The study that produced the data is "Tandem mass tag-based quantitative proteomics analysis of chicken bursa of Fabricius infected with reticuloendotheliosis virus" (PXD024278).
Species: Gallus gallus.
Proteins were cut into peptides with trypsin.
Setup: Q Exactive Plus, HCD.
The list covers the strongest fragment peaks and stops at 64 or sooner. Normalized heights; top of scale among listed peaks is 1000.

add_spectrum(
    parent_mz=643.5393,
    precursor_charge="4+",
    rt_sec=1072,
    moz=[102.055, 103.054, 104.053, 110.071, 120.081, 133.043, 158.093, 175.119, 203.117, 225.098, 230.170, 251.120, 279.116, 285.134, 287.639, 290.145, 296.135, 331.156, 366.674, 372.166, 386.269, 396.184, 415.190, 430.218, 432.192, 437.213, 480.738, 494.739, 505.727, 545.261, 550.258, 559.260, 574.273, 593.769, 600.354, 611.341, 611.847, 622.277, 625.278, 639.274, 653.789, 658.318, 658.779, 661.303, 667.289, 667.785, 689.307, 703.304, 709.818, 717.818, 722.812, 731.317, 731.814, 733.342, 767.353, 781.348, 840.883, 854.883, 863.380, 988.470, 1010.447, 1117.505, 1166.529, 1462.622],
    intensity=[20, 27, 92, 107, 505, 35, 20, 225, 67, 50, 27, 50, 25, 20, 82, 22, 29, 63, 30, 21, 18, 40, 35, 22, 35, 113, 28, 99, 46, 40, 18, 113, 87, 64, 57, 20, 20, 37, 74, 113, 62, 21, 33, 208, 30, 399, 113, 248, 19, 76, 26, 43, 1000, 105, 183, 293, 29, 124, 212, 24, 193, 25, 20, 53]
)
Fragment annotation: 175.119 (y1 +R), 290.145 (y2 +D), 437.213 (y3 +F), 574.273 (y4 +H), 287.639 (y4^2+), 661.303 (y5 +S), 331.156 (y5^2+), 366.674 (y6^2+ +A), 863.380 (y7 +M), 432.192 (y7^2+), 1010.447 (y8 +F), 505.727 (y8^2+), 1166.529 (y10 +GV), 386.269 (b1 +[TMT6plex]-R), 430.218 (b5^2+), 988.470 (b6 +E), 494.739 (b6^2+), 1117.505 (b7 +E), 559.260 (b7^2+), 639.274 (b8^2+ +C[Carbamidomethyl]), 667.785 (b9^2+ +G), 703.304 (b10^2+ +A), 1462.622 (b11 +G), 731.814 (b11^2+), 781.348 (b12^2+ +V), 854.883 (b13^2+ +F), 158.093 (y1-NH3), 658.318 (b3-NH3), 550.258 (b7-H2O^2+), 658.779 (b9-H2O^2+), 722.812 (b11-H2O^2+), 225.098 (internal SH), 251.120 (internal FM-CO), 279.116 (internal FM), 285.134 (internal HF), 296.135 (internal ASH), 372.166 (internal SHF), 102.055 (E immonium), 104.053 (M immonium), 110.071 (H immonium), 120.081 (F immonium), 133.043 (C(cam) immonium), 230.170 (tag ion)
Interpretation: [TMT6plex]-REC[Carbamidomethyl]PSEEC[Carbamidomethyl]GAGVFMASHFDR - high, 99%
Mods: a TMT 6/10/11-plex tag on the N-terminus, carbamidomethylation on C3 and carbamidomethylation on C8
Molecular formula: C104[13C]4H164N31[15N]O35S3
Calculated mass: 2570.1304 Da
Error: -0.9 ppm
Backbone bonds with an ion: 16 of 19
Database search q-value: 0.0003
Precursor neutral mass: 2570.128 Da
Order not shown by the fragments: E2-S5